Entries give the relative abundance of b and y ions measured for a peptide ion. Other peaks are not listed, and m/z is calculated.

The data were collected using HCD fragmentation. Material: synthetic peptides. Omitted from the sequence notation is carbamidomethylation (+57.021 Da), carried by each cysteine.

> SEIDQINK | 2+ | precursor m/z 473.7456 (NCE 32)
147.113 = 11 = y1
217.082 = 100 = b2
261.156 = 52 = y2
330.166 = 4 = b3
365.708 = 3 = y6(2+)
374.240 = 22 = y3
445.193 = 2 = b4
502.298 = 22 = y4
573.251 = 2 = b5
617.325 = 74 = y5
730.409 = 89 = y6
859.452 = 4 = y7

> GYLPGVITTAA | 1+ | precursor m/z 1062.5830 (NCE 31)
161.092 = 4 = y2
221.092 = 20 = b2
262.140 = 7 = y3
334.176 = 29 = b3
363.187 = 7 = y4
476.271 = 9 = y5
488.250 = 17 = b5
587.319 = 100 = b6
700.403 = 30 = b7
729.414 = 100 = y8
801.451 = 9 = b8
842.498 = 13 = y9
902.498 = 6 = b9
973.535 = 5 = b10

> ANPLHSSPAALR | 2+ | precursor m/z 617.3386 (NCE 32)
175.119 = 14 = y1
186.087 = 25 = b2
283.140 = 21 = b3
288.203 = 6 = y2
396.224 = 6 = b4
419.730 = 71 = y8(2+)
476.272 = 7 = y9(2+)
524.799 = 100 = y10(2+)
527.330 = 16 = y5
533.283 = 8 = b5
581.820 = 8 = y11(2+)
614.362 = 21 = y6
620.315 = 6 = b6
701.394 = 70 = y7
838.453 = 85 = y8
951.537 = 10 = y9
1048.590 = 15 = y10

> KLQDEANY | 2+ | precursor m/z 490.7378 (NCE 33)
182.081 = 100 = y1
242.186 = 14 = b2
243.140 = 3 = b4(2+)
296.124 = 14 = y2
307.661 = 5 = b5(2+)
370.245 = 32 = b3
485.272 = 44 = b4
614.314 = 58 = b5
685.352 = 46 = b6
799.394 = 32 = b7

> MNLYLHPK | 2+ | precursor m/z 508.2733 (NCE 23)
147.113 = 2 = y1
244.166 = 44 = y2
246.091 = 93 = b2
359.175 = 33 = b3
381.224 = 19 = y3
385.732 = 9 = y6(2+)
442.753 = 32 = y7(2+)
494.309 = 40 = y4
522.238 = 6 = b4
635.322 = 3 = b5
657.372 = 80 = y5
770.456 = 100 = y6
772.381 = 26 = b6
884.499 = 54 = y7

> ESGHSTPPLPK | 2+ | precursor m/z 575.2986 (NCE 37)
147.113 = 20 = y1
244.166 = 100 = y2
348.651 = 5 = b7(2+)
357.250 = 2 = y3
397.177 = 3 = b8(2+)
411.162 = 10 = b4
438.751 = 5 = y8(2+)
454.302 = 5 = y4
467.261 = 2 = y9(2+)
498.194 = 6 = b5
510.777 = 2 = y10(2+)
551.355 = 25 = y5
599.242 = 17 = b6
652.403 = 5 = y6
696.295 = 3 = b7
739.435 = 9 = y7
906.432 = 6 = b9
933.515 = 1 = y9

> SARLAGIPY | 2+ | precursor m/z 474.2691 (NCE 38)
159.076 = 1 = b2
182.081 = 7 = y1
279.134 = 100 = y2
315.178 = 8 = b3
428.262 = 2 = b4
499.299 = 3 = b5
556.320 = 65 = b6
669.404 = 43 = b7